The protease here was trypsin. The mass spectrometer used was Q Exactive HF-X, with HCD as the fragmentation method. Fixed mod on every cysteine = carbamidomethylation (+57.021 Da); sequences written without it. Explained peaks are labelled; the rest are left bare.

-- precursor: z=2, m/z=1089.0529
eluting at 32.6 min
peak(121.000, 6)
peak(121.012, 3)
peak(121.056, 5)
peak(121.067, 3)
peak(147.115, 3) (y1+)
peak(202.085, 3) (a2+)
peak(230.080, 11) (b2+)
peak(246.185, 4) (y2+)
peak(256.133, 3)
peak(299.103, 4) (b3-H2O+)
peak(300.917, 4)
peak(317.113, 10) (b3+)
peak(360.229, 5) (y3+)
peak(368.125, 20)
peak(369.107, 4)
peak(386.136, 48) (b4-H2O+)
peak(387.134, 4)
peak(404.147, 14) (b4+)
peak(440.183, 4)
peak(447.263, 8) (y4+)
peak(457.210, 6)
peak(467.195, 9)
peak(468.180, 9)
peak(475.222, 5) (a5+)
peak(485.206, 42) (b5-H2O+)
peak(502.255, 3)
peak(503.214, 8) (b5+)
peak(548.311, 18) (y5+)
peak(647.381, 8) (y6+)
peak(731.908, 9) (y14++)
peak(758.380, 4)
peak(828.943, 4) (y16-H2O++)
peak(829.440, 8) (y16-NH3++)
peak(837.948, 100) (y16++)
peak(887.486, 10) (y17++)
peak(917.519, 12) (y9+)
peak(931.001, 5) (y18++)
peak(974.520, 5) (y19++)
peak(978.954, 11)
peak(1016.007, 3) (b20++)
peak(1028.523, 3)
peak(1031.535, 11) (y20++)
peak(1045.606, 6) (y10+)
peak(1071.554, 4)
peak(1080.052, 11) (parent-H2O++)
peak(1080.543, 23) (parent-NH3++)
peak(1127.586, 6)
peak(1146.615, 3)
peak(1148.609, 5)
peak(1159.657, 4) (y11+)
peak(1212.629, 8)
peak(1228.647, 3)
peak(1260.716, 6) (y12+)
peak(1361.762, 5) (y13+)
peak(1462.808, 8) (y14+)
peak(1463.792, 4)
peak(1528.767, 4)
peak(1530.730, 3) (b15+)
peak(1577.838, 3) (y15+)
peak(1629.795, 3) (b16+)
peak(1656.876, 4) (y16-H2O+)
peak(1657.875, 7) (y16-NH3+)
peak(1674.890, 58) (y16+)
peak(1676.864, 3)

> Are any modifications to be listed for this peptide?
None.

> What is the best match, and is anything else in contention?
DNSSVPDTTTNKGNVVTSNVK (99%)